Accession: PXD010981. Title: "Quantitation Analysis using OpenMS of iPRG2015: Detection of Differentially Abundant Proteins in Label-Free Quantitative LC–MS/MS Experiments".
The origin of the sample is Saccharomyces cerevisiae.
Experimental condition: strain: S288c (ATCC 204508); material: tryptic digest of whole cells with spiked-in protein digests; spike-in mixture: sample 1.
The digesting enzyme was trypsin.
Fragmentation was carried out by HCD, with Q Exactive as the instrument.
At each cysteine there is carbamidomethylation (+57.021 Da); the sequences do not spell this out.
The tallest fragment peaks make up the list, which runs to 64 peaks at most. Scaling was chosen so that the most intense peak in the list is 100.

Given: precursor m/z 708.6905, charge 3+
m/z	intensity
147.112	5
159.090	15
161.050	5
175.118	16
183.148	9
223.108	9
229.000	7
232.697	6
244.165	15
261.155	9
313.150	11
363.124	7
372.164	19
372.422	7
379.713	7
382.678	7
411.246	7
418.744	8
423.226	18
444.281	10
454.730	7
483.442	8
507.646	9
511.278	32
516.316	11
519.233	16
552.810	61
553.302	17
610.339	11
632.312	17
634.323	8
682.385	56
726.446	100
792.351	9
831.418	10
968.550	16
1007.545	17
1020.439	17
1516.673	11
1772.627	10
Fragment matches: 147.11 is y_1 +K; 244.17 is y_2 +P; 682.39 is y_6; 1007.55 is y_9 +PID; 552.81 is y_10^2 +P; 372.16 is b_3 +SFH; 519.23 is b_4 +F; 632.31 is b_5 +L; 792.35 is b_6 +C
Assignment: SFHFLCLDPPIDPNNLPK
Conf.: firm, 99%
Monoisotopic mass: 2123.0510 Da | Cleavages seen: 9 of 17 | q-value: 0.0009 | From protein: Transcriptional regulatory protein RCO1 (RCO1, Q04779) | Residues: 281-298 | Neutral mass: 2123.050 Da | Order not shown by the fragments: S1-H3, L7-D8, P10-D12, P13-L16